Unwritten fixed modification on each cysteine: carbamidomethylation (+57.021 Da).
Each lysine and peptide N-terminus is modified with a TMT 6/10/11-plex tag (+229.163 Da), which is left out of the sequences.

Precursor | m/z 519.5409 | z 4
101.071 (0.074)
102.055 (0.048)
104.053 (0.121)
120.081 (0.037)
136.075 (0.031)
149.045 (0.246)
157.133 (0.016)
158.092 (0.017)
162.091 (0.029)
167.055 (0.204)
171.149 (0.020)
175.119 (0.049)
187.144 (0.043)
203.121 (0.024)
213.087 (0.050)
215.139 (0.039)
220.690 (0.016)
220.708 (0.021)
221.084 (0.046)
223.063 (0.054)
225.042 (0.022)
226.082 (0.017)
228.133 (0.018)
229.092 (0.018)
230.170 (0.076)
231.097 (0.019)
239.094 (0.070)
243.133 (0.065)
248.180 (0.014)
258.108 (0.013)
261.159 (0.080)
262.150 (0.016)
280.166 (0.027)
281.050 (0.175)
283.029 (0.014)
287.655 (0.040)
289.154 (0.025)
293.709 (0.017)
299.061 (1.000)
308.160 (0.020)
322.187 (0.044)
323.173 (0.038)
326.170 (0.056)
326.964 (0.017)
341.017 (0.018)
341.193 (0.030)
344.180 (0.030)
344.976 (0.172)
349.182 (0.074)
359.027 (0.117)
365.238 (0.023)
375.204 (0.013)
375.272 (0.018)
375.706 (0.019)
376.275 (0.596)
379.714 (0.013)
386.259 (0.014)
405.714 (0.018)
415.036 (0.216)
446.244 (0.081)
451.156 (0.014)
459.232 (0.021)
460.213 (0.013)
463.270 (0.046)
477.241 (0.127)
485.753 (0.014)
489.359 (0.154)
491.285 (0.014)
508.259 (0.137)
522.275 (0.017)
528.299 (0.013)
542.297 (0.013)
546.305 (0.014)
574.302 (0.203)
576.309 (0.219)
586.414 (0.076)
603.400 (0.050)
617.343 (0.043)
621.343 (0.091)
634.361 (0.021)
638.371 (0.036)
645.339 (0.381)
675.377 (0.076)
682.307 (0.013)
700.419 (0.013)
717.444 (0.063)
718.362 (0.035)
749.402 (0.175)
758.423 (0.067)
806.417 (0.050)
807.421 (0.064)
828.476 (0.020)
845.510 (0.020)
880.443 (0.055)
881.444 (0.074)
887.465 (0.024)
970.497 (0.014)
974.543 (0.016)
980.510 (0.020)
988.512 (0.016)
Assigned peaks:
y1+ +K 376.275
y2+ +I 489.359
y3+ +N 603.400
y4+ +N 717.444
y5+ +Q 845.510
y6+ +E 974.543
b2+ +TD 446.244
b3+ +Q 574.302
b4+ +A 645.339
b5+ +I 758.423
b6+ +E 887.465
b7+ +T 988.512
y4-NH3+ 700.419
y5-NH3+ 828.476
b7-H2O+ 970.497
a3+ 546.305
a4+ 617.343
internal IET-H2O 326.170
internal IET 344.180
imm Q 101.071
imm E 102.055
tag ion 230.170
Ranked matches:
  TDQAIETLEQNNIK 0.99
Formula: C83[13C]8H153N21[15N]2O31
Calculated mass: 2074.1312 Da
Mass error: +1.6 ppm
Explained intensity: 29%
Protein: ACT domain-containing protein (DQK91_07130, A0A6P1ZK42)
Taxon: Oceanidesulfovibrio marinus
Residues whose order the peaks leave open: T1-D2
Another precursor seems to contribute: YDLQMVVQSSR (3+), giving y1+ 175.119, y2+ 262.150, y3+ 349.182, y4+ 477.241, b2+ 508.259, y5+ 576.309, b3+ 621.343, y6+ 675.377, b4+ 749.402, y7+ 806.417, b5+ 880.443

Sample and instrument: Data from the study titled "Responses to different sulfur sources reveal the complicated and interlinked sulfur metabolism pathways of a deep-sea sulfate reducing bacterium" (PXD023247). The sample was sourced from Oceanidesulfovibrio marinus. Recorded for this sample: run type: fraction series; strain: CS1; material: cells. Digestion protease: trypsin. Mass spectrometer Q Exactive Plus, fragmentation HCD.